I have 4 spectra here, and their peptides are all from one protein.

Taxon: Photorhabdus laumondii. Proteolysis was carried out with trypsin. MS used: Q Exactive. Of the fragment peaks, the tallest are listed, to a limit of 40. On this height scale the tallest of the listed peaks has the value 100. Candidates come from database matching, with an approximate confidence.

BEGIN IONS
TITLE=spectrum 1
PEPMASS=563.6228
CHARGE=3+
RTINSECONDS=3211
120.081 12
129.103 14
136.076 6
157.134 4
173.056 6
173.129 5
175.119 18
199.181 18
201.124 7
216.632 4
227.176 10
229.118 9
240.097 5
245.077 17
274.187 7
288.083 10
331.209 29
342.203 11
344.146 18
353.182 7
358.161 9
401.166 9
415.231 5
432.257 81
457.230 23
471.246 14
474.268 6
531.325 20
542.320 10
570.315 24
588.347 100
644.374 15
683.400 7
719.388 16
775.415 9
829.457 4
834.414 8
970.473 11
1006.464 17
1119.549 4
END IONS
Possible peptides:
#1 ILDEVLGDDMGVTGVR, probability 0.99
Fragment annotation:
m/z 173.06: internal-GD
m/z 173.13: internal-VT-28
m/z 175.12: y1
m/z 199.18: a2
m/z 201.12: internal-VT
m/z 216.63: y4^2+
m/z 227.18: b2
m/z 229.12: internal-LD
m/z 245.08: internal-DE
m/z 274.19: y2
m/z 288.08: internal-GDD
m/z 331.21: y3
m/z 342.20: b3
m/z 344.15: internal-DEV
m/z 358.16: internal-LDE
m/z 401.17: internal-LGDD
m/z 415.23: y4-17
m/z 432.26: y4
m/z 457.23: internal-LDEV
m/z 471.25: b4
m/z 531.33: y5
m/z 542.32: a5
m/z 570.32: b5
m/z 588.35: y6
m/z 683.40: b6
m/z 719.39: y7
m/z 834.41: y8
m/z 970.47: b9
m/z 1006.46: y10
m/z 1119.55: y11

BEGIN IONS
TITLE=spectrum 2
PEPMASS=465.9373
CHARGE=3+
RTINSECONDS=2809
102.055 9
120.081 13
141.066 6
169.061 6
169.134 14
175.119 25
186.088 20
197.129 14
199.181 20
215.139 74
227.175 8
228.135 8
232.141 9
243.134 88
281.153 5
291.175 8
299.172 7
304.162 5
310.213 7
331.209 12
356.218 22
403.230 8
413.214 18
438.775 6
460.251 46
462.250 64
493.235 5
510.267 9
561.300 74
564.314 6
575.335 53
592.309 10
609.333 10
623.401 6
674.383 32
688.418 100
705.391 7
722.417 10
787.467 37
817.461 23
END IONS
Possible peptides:
#1 ANLNPVLITGVER, probability 0.99
Fragment annotation:
m/z 102.06: imm E
m/z 169.06: b2-17
m/z 175.12: y1
m/z 186.09: b2
m/z 281.15: y5^2+
m/z 299.17: b3
m/z 304.16: y2
m/z 310.21: internal-PVL
m/z 403.23: y3
m/z 413.21: b4
m/z 460.25: y4
m/z 510.27: b5
m/z 561.30: y5
m/z 592.31: b6-17
m/z 609.33: b6
m/z 674.38: y6
m/z 705.39: b7-17
m/z 722.42: b7
m/z 787.47: y7
Probable second peptide in the scan: LELIMVGR (2+), giving y2 232.14, b2 243.13, y3 331.21, b3 356.22, y4 462.25, y5 575.34, y6 688.42, y7 817.46

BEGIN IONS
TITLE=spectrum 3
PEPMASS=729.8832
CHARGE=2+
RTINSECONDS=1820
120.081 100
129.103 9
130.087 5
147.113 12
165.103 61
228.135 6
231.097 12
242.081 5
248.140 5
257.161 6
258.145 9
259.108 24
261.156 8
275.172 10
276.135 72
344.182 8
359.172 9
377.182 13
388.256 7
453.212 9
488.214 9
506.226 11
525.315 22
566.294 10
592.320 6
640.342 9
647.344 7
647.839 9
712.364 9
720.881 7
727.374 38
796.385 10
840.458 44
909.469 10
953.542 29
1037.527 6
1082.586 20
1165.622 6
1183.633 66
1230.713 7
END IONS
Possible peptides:
#1 FQTEIISDHIQK, probability 0.99
Fragment annotation:
m/z 120.08: imm F
m/z 129.10: y1-18
m/z 130.09: y1-17
m/z 147.11: y1
m/z 231.10: internal-TE
m/z 248.14: a2
m/z 257.16: y2-18
m/z 258.15: y2-17
m/z 259.11: b2-17
m/z 275.17: y2
m/z 276.14: b2
m/z 344.18: internal-TEI
m/z 359.17: b3-18
m/z 377.18: b3
m/z 388.26: y3
m/z 453.21: internal-ISDH
m/z 488.21: b4-18
m/z 506.23: b4
m/z 525.32: y4
m/z 592.32: y10^2+
m/z 640.34: y5
m/z 647.34: y11-18^2+
m/z 647.84: y11-18^2+ isotope
m/z 720.88: p-18^2+
m/z 727.37: y6
m/z 840.46: y7
m/z 953.54: y8
m/z 1082.59: y9
m/z 1165.62: y10-18
m/z 1183.63: y10

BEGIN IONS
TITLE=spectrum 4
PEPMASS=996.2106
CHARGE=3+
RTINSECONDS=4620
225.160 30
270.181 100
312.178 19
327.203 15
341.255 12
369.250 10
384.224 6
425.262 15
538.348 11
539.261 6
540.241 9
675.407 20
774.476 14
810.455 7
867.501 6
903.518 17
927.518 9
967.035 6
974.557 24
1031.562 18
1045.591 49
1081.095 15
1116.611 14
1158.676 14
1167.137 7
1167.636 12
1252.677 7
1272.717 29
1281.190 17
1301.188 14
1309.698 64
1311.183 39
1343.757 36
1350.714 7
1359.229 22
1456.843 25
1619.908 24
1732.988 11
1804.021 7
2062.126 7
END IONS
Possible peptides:
#1 VAVVGGGNTAVEEALYLANIAAEVHLIHR, probability 0.99
Fragment annotation:
m/z 270.18: b3
m/z 312.18: y2
m/z 327.20: internal-AVVG
m/z 341.26: a4
m/z 369.25: b4
m/z 425.26: y3
m/z 538.35: y4
m/z 675.41: y5
m/z 774.48: y6
m/z 810.46: y14^2+
m/z 903.52: y7
m/z 967.04: y17^2+
m/z 974.56: y8
m/z 1031.56: y18^2+
m/z 1045.59: y9
m/z 1081.10: y19^2+
m/z 1116.61: y20^2+
m/z 1158.68: y10
m/z 1167.14: y21^2+
m/z 1167.64: y21^2+ isotope
m/z 1252.68: y23^2+
m/z 1272.72: y11
m/z 1281.19: y24^2+
m/z 1301.19: y25-17^2+
m/z 1309.70: y25^2+
m/z 1343.76: y12
m/z 1359.23: y26^2+
m/z 1456.84: y13
m/z 1619.91: y14
m/z 1732.99: y15
m/z 1804.02: y16
m/z 2062.13: y18

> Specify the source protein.
Thioredoxin reductase (trxB, A0A6L9JKW9).

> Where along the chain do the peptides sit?
ANLNPVLITGVER (28-40), FQTEIISDHIQK (76-87), VAVVGGGNTAVEEALYLANIAAEVHLIHR (149-177), ILDEVLGDDMGVTGVR (207-222).

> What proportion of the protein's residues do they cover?
22% of the sequence (70 out of 319 residues).